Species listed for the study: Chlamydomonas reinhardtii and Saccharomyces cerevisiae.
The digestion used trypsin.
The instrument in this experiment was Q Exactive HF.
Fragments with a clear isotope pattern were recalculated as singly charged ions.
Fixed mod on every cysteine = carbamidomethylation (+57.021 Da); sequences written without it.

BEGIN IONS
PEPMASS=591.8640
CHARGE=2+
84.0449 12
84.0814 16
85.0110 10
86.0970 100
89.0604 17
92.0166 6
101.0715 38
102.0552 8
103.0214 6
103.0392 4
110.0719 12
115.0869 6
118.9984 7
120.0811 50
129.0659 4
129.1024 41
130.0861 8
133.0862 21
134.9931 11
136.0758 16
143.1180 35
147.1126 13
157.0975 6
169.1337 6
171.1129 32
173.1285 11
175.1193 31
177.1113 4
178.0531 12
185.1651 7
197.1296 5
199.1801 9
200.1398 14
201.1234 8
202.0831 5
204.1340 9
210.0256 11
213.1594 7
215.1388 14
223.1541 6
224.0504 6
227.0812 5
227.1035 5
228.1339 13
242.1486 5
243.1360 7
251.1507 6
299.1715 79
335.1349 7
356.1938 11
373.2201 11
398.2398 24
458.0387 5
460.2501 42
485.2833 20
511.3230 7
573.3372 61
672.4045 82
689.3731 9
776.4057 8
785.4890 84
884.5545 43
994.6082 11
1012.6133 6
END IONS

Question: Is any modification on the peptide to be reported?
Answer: Negative.

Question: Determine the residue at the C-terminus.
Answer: It is arginine (R).

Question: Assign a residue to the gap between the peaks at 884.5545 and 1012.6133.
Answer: The observed gap, 128.0588, agrees with the residue mass of glutamine (Q), 128.0586.

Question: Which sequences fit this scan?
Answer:
1) GIQVLVISPTR: 99%

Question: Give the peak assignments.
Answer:
175.1193: y1
373.2201: y3
460.2501: y4
573.3372: y5
672.4045: y6
785.4890: y7
884.5545: y8
1012.6133: y9
171.1129: b2
299.1715: b3
398.2398: b4
511.3230: b5
356.1938: y3-NH3
994.6082: y9-H2O
143.1180: a2
173.1285: internal-IS-CO
185.1651: internal-VL-CO
200.1398: internal-QV-CO
201.1234: internal-IS
213.1594: internal-VL
228.1339: internal-QV
242.1486: internal-IQ
84.0449: imm Q-NH3
86.0970: imm L/I
101.0715: imm Q

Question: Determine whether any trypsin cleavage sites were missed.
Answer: Missed cleavages: none.